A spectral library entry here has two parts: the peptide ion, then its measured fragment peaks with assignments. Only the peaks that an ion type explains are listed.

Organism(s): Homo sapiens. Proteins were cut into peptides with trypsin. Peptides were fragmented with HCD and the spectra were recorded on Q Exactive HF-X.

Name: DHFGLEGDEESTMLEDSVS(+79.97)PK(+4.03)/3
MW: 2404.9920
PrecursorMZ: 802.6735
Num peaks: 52
205.10 149 int(TM-CO)
215.14 117 int(LE-CO)
217.14 155 int(ML-CO)
233.10 107 int(TM)
241.08 176 int(EE-H2O)
243.13 183 int(LE)
245.08 129 int(DE)
245.13 109 int(ML)
248.19 367 y2
253.09 607 b2
259.09 260 int(EE)
302.10 112 int(EGD)
317.21 291 y3-H3PO4
400.16 355 b3
415.19 398 y3
416.28 160 y4-H3PO4
457.18 267 b4
500.71 108 b9^2
503.31 282 y5-H3PO4
542.27 139 a5
565.23 184 b10^2
570.27 460 b5
599.74 126 b11-H2O^2
601.30 219 y5
618.34 455 y6-H3PO4
650.26 182 b12-H2O^2
699.31 653 b6
716.32 535 y6
747.38 726 y7-H3PO4
756.34 211 b7
827.35 503 y7-H2O
845.36 618 y7
853.35 104 b8-H2O
860.47 999 y8-H3PO4
871.36 770 b8
958.45 973 y8
972.40 107 a9
982.39 98 b9-H2O
991.51 502 y9-H3PO4
1000.40 904 b9
1089.48 511 y9
1092.55 216 y10-H3PO4
1101.45 97 a10
1129.44 722 b10
1179.60 195 y11-H3PO4
1190.53 198 y10
1198.47 465 b11-H2O
1216.48 216 b11
1277.58 160 y11
1299.52 678 b12-H2O
1317.53 353 b12
1448.57 247 b13
ID confidence: 0.99